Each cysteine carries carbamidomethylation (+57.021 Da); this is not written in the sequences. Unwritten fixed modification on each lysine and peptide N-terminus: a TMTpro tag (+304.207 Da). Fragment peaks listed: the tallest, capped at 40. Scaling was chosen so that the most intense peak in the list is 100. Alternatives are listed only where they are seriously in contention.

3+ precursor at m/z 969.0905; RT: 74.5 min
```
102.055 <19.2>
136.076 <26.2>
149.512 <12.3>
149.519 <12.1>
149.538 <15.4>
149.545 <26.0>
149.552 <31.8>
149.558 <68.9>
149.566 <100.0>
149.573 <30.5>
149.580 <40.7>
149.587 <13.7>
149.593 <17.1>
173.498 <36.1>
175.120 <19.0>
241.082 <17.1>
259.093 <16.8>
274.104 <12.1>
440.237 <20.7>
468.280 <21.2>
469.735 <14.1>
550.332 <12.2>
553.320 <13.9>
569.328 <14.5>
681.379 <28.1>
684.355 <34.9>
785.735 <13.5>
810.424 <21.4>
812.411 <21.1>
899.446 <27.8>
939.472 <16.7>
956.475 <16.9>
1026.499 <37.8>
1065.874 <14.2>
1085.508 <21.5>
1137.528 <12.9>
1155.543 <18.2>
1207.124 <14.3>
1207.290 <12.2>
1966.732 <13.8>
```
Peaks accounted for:
y8 1026.499
b3 684.355
y5 681.379
b5 899.446
imm Y 136.076
b7 1085.508
y6 810.424
b1 468.280
b4 812.411
y3 440.237
imm E 102.055
y1 175.120
y9 1155.543
b6 956.475
y7 939.472
b2 569.328
y4 553.320
y9-H2O 1137.528
int SGE 274.104
Assignment: YTDQSGEEEEDYESEEQLQHR
Probability correct: 99%
Also possible: n/a
Chemical formula: C114[13C]7H178N30[15N]2O51
Monoisotopic mass: 2904.2494 Da
Cleavages seen: 15 of 20
Taxon: Mus musculus

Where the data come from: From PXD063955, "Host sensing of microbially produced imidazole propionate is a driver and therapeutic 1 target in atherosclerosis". The biological material was derived from Mus musculus. Proteins were digested with trypsin. The spectra come from Orbitrap Fusion, and fragmentation was by HCD.